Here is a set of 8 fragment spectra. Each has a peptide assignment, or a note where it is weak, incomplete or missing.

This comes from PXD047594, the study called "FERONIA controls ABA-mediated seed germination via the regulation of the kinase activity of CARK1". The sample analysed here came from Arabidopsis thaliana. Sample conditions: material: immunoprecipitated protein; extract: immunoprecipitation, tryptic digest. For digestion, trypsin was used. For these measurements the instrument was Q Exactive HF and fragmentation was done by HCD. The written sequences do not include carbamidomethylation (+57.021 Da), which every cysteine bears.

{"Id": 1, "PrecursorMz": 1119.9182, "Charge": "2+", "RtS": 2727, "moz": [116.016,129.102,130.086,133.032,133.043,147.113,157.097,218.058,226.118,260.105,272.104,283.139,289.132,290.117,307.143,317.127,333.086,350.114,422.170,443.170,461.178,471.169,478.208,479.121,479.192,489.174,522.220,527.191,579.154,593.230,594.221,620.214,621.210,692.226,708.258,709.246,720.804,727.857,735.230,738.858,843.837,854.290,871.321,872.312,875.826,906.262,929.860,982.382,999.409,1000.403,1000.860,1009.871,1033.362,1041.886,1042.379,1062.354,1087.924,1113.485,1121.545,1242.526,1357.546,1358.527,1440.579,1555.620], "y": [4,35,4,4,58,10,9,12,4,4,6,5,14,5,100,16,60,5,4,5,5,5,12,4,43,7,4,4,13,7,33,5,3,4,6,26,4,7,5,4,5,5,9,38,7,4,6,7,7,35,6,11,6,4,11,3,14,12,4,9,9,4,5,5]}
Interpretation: GVCGDMDM(+15.99)DEIKYDDGN(+0.98)CK [0.98]
Mods: oxidation on M8 and deamidation on N17
Chemical formula: C87H135N23O38S4
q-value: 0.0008
Measured neutral mass: 2237.822 Da
Assignments: {"y_1": 147.113, "y_2": 307.143, "y_3": 422.170, "y_4": 479.192, "y_5": 594.221, "y_6": 709.246, "y_7": 872.312, "y_8": 1000.403, "y_9": 1113.485, "y_10": 1242.526, "y_11": 1357.546, "y_14(2+)": 875.826, "b_2": 157.097, "b_3": 317.127, "b_5": 489.174, "b_6": 620.214, "y_1-17": 130.086, "y_2-17": 290.117, "y_4-18": 461.178, "y_6-17": 692.226, "y_7-18": 854.290, "y_8-18": 982.382, "y_13-64": 1555.620, "y_14-64(2+)": 843.837, "y_17-17(2+)": 1033.362, "b_5-18": 471.169, "b_10-64": 1062.354, "a_2": 129.102, "a_3": 289.132, "precursor-64(2+)": 1087.924, "CG internal": 218.058, "VC internal": 260.105, "CGD internal": 333.086, "KYDD internal": 522.220, "Imm-C(cam)": 133.043}

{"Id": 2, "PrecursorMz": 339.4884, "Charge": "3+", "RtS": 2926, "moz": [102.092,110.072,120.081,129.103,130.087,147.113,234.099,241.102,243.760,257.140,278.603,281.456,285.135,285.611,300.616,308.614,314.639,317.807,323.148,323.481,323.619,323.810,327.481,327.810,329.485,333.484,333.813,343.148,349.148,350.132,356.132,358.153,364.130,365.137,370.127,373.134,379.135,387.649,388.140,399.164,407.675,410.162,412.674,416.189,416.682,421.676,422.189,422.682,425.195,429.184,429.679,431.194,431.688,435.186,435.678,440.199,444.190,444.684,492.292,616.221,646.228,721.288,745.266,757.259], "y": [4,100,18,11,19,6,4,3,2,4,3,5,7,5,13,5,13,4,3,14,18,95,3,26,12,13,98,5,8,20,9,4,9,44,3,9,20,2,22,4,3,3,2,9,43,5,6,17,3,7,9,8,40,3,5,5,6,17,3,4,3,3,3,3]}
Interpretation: HFSFAEIK + a calcium ion in place of two protons (+37.947 Da) (site open) [0.85]
Measured neutral mass: 1015.443 Da
Assignments: {"y_1": 147.113, "y_5(2+)": 323.148, "y_7(2+)": 440.199, "b_2": 285.135, "b_6": 757.259, "b_6(2+)": 379.135, "b_7(2+)": 435.678, "y_1-18": 129.103, "y_1-17": 130.087, "y_3-17": 410.162, "y_4-17(2+)": 241.102, "y_5-17(2+)": 314.639, "y_6-17(2+)": 358.153, "y_7-18(2+)": 431.194, "y_7-17(2+)": 431.688, "b_6-18(2+)": 370.127, "a_2": 257.140, "precursor-18(3+)": 333.484, "precursor-17(3+)": 333.813, "Imm-H": 110.072, "Imm-F": 120.081}

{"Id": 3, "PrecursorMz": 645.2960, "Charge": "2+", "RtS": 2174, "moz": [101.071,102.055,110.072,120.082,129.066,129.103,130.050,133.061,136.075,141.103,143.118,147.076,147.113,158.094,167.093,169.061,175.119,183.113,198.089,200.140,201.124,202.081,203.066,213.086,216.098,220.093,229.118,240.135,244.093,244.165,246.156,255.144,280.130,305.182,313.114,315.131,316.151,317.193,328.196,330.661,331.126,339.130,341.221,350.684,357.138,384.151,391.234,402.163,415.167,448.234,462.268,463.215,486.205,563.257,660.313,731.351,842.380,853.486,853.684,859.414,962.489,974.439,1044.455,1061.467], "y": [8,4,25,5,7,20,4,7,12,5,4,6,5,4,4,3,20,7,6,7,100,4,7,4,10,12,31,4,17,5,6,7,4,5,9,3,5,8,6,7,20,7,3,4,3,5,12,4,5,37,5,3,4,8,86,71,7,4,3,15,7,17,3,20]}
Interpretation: DLSDQAPDMAAR [0.99]
Mods: none
Chemical formula: C51H84N16O21S
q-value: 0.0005
Measured neutral mass: 1288.577 Da
Assignments: {"y_1": 175.119, "y_2": 246.156, "y_3": 317.193, "y_4": 448.234, "y_5": 563.257, "y_6": 660.313, "y_6(2+)": 330.661, "y_7": 731.351, "y_8": 859.414, "y_9": 974.439, "y_10": 1061.467, "b_2": 229.118, "b_3": 316.151, "y_1-17": 158.094, "y_8-17": 842.380, "a_2": 201.124, "SD internal": 203.066, "PD internal": 213.086, "DQ-28 internal": 216.098, "DQ internal": 244.093, "SDQ-18 internal": 313.114, "DQA internal": 315.131, "SDQ internal": 331.126, "SDQA internal": 402.163, "APDM internal": 415.167, "PDMAA internal": 486.205, "Imm-Q": 101.071}

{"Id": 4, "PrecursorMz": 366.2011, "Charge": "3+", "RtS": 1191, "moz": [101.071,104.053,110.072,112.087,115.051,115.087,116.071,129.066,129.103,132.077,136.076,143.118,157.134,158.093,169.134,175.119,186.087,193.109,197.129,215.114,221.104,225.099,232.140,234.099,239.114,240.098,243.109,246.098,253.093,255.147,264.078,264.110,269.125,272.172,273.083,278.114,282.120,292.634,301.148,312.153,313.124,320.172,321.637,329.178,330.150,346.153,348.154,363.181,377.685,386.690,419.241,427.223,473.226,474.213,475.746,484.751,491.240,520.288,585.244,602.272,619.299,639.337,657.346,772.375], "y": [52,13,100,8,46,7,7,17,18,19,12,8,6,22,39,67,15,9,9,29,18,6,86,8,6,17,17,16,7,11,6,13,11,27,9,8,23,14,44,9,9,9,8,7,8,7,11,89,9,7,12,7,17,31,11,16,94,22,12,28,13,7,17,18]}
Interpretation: KPVDHTFPR [0.75]
Measured neutral mass: 1095.581 Da
Assignments: {"y_1": 175.119, "y_2": 272.172, "y_3": 419.241, "y_4": 520.288, "y_5": 657.346, "y_5(2+)": 329.178, "y_6": 772.375, "y_6(2+)": 386.690, "y_8(2+)": 484.751, "y_1-17": 158.093, "y_2-17": 255.147, "y_5-18": 639.337, "y_5-18(2+)": 320.172, "y_6-18(2+)": 377.685, "y_7-18(2+)": 427.223, "y_8-18(2+)": 475.746, "PVD internal": 312.153, "Imm-H": 110.072, "Imm-R-17": 112.087}

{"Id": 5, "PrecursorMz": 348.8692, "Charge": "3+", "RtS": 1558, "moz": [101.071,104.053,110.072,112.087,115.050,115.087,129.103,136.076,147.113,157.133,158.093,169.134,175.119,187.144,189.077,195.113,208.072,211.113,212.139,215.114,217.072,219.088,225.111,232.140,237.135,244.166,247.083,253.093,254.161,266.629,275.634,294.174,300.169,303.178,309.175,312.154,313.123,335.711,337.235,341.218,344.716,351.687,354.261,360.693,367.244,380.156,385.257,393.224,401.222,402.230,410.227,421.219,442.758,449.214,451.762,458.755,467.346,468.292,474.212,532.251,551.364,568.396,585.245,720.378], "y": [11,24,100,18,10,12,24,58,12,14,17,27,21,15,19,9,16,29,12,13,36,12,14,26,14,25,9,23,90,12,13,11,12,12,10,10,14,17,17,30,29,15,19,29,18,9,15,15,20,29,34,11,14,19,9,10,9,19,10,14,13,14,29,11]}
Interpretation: none found
Measured neutral mass: 1043.586 Da

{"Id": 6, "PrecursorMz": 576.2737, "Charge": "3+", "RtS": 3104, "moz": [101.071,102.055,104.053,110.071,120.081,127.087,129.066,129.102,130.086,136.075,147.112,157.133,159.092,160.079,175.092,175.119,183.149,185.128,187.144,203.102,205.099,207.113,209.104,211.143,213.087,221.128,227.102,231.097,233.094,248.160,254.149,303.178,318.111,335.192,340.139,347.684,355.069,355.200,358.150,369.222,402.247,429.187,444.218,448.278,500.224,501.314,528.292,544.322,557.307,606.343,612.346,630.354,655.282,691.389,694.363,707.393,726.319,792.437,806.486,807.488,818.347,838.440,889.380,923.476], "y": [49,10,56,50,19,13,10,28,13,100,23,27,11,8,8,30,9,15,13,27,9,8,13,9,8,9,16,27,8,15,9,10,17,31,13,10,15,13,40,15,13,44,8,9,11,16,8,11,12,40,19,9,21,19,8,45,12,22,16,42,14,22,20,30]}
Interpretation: GYHAPEYAMTGTLSTK [0.99]
Mods: none
Chemical formula: C76H115N19O25S
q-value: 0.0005
Measured neutral mass: 1725.799 Da
Assignments: {"y_1": 147.112, "y_2": 248.160, "y_3": 335.192, "y_4": 448.278, "y_6": 606.343, "y_7": 707.393, "y_8": 838.440, "b_3": 358.150, "b_4": 429.187, "b_6": 655.282, "b_7": 818.347, "b_8": 889.380, "y_1-18": 129.102, "y_1-17": 130.086, "y_3-18(2+)": 159.092, "b_3-18": 340.139, "MT-28 internal": 205.099, "HA internal": 209.104, "PE internal": 227.102, "MT internal": 233.094, "Imm-E": 102.055, "Imm-M": 104.053, "Imm-H": 110.071, "Imm-Y": 136.075}

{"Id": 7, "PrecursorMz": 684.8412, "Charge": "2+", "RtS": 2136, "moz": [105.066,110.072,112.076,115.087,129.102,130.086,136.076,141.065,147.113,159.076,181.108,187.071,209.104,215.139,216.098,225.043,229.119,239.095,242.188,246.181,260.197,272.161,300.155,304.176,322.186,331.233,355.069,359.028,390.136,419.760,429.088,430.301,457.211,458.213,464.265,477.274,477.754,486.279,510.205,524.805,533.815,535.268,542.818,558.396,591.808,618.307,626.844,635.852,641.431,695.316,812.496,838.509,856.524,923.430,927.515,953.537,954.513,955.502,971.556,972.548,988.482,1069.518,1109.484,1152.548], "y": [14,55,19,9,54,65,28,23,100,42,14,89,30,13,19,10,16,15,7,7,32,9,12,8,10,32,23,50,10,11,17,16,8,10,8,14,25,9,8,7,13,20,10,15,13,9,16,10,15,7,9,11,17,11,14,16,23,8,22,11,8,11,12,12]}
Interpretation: GEIDGGTT(+79.97)KVAIK [0.80]; else GEIDGGT(+79.97)TKVAIK [0.15]
Measured neutral mass: 1367.668 Da
Assignments (first sequence): {"y_1": 147.113, "y_2": 260.197, "y_3": 331.233, "y_4": 430.301, "y_5": 558.396, "y_9(2+)": 477.754, "y_10": 1069.518, "y_10(2+)": 535.268, "y_11(2+)": 591.808, "b_2": 187.071, "b_3": 300.155, "b_11": 1109.484, "y_1-18": 129.102, "y_1-17": 130.086, "y_2-18": 242.188, "y_6-98": 641.431, "y_9-98": 856.524, "y_10-98": 971.556, "y_10-98(2+)": 486.279, "y_11-98(2+)": 542.818, "a_2": 159.076, "a_3": 272.161, "precursor-98(2+)": 635.852, "GGT internal": 216.098, "ID internal": 229.119}

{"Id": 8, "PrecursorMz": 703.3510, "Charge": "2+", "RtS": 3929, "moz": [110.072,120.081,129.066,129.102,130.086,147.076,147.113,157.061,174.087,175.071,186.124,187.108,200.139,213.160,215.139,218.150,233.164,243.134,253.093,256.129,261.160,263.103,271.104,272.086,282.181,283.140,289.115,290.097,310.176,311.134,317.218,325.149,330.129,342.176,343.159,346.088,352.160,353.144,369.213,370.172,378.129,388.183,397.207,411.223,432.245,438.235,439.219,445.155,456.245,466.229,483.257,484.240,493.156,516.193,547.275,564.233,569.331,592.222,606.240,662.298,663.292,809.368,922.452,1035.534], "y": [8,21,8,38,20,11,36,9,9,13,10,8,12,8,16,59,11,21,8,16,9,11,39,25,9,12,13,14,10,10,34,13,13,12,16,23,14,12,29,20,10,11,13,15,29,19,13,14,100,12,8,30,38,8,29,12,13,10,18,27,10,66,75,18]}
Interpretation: no reliable match
Measured neutral mass: 1404.687 Da